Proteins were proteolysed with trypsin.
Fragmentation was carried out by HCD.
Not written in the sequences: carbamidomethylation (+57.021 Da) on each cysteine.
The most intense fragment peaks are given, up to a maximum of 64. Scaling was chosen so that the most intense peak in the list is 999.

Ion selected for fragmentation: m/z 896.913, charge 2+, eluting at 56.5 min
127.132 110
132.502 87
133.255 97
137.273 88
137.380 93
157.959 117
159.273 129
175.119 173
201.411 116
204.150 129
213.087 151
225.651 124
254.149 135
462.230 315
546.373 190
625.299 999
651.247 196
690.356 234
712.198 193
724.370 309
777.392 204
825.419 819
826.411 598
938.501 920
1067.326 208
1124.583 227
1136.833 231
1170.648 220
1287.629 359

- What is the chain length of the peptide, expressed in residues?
  Its length is 15 residues.

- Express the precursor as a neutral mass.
  From (m/z − 1.00728) × 2 we get 1791.811 Da.

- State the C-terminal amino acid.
  Arginine, symbol R.

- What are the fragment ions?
  175.12 y1 +R | 462.23 y4 +ATD | 625.30 y5 +Y | 724.37 y6 +V | 825.42 y7 +T | 938.50 y8 +L | 1124.58 y9 +W | 1287.63 y10 +Y | 213.09 b2-H2O | 651.25 b6-H2O

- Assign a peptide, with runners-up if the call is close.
  ETMGSYWLTVYATDR
P(correct): 0.99